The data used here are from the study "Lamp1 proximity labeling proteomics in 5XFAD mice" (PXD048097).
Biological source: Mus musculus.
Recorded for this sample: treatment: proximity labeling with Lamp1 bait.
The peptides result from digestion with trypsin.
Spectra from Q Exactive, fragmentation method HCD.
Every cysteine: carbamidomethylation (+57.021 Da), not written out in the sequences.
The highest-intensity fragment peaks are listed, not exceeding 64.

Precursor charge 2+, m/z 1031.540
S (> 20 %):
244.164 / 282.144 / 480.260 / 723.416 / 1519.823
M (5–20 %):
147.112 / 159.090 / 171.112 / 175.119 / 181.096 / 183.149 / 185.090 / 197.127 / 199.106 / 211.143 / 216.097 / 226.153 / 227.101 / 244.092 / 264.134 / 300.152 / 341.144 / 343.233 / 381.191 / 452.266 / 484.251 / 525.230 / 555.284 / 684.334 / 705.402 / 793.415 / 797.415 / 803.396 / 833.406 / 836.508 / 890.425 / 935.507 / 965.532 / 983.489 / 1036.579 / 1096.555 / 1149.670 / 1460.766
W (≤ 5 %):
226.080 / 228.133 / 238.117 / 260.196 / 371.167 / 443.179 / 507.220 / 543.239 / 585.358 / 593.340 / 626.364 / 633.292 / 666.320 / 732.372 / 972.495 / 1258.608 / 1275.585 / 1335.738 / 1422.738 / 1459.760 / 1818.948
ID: NEPTTPSWLAEIPPWVPK
P(correct): 0.99
Chemical formula: C98H144N22O27; Calculated monoisotopic mass: 2061.0571 Da; Intensity explained: 71%; Bond coverage: 12 of 17; From protein: Microtubule-associated protein 1A (Map1a, Q9QYR6); Residues: 1802-1819; Protein's organism: Mus musculus; Order taken from the database: N1-E2, P6-S7, E11-I12, P14-W15
Assignments: 147.112 [y1], 159.090 [immonium W], 171.112 [PT-CO internal], 181.096 [PT-H2O internal], 183.149 [IP-CO internal], 185.090 [PS internal], 197.127 [VP internal], 199.106 [PT internal], 211.143 [IP internal], 216.097 [a2], 226.080 [b2-H2O], 226.153 [y2-H2O], 227.101 [EP internal], 244.092 [b2], 244.164 [y2], 282.144 [PTT-H2O internal], 300.152 [PTT internal], 341.144 [b3], 343.233 [y3], 371.167 [PSW internal], 381.191 [PPW internal], 480.260 [PPWV internal], 484.251 [PSWL internal], 525.230 [b5-H2O], 543.239 [b5], 626.364 [y5], 684.334 [PSWLAE internal], 723.416 [y6], 965.532 [y8], 1036.579 [y9], 1149.670 [y10], 1335.738 [y11], 1519.823 [y13]